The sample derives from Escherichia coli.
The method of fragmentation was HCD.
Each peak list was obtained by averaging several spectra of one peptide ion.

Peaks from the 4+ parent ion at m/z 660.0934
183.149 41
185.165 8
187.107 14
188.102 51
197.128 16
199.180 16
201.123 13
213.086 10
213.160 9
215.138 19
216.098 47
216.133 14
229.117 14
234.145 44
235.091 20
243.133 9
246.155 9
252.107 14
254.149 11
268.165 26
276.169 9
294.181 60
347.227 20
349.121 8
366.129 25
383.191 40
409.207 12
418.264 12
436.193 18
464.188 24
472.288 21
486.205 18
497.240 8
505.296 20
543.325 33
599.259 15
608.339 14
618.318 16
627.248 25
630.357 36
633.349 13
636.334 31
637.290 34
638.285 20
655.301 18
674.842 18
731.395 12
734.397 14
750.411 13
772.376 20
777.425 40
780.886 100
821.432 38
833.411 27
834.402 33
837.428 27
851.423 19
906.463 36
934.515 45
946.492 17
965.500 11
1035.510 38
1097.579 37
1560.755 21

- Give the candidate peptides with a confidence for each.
  NTPIGDGPVLLPDNHYLSTQSALSK - 99%

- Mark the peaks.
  [(185.165, "internal VL-CO"), (188.102, "a2"), (197.128, "internal PV"), (201.123, "y4-NH3(2+)"), (213.086, "internal PD"), (213.160, "internal VL"), (216.098, "b2"), (216.133, "y2-H2O"), (234.145, "y2"), (252.107, "internal NH"), (254.149, "internal GPV"), (268.165, "internal PIG"), (347.227, "y3"), (383.191, "internal PIGD"), (409.207, "b4-NH3"), (418.264, "y4"), (464.188, "internal PDNH"), (505.296, "y5"), (627.248, "internal PDNHY"), (633.349, "y6"), (637.290, "b7-H2O"), (638.285, "b7-H2O isotope"), (655.301, "b7"), (674.842, "y12(2+)"), (734.397, "y7"), (772.376, "y14-NH3(2+)"), (780.886, "y14(2+)"), (821.432, "y8"), (833.411, "b9-H2O"), (834.402, "b9-NH3"), (837.428, "y15(2+)"), (851.423, "b9"), (934.515, "y9"), (946.492, "b10-H2O"), (1097.579, "y10"), (1560.755, "y14")]

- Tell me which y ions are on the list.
  y2, y3, y4, y5, y6, y7, y8, y9, y10, y12, y14 and y15.

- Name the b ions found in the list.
  b2, b7 and b9.

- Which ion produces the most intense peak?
  m/z 780.886 is identified as y14(2+), representing the last 14 residues (PDNHYLSTQSALSK), charge 2+.